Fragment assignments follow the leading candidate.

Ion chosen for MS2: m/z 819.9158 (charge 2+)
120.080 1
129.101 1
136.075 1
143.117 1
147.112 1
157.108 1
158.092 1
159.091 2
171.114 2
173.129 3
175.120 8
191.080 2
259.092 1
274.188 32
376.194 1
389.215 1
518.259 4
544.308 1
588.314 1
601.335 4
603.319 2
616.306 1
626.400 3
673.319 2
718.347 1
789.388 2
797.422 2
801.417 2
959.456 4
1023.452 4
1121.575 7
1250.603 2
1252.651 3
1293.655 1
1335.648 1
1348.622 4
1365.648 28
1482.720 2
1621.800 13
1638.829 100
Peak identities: {"175.120": "y1+", "274.188": "y2+", "389.215": "y3+", "518.259": "y4+", "1335.648": "y11+", "1482.720": "y12+", "1121.575": "b9+", "1365.648": "b11+", "157.108": "y1-H2O+", "158.092": "y1-NH3+", "1348.622": "b11-NH3+", "1638.829": "p+", "120.080": "imm. F", "136.075": "imm. Y"}
Peptide matches:
1. RFVNVYLNDEDVR (confidence 0.99)
PTMs: none; Precursor error: +0.5 ppm; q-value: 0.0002; Residues the ladder does not order: V3-D9

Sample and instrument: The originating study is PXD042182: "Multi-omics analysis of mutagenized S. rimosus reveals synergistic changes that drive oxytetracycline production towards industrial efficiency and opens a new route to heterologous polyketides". Species of origin: Streptomyces rimosus subsp. rimosus. The sample: material: cells. Proteins were subjected to digestion with trypsin. Analysis was carried out on Q Exactive HF. Note that fragments of known charge are reported as if singly charged.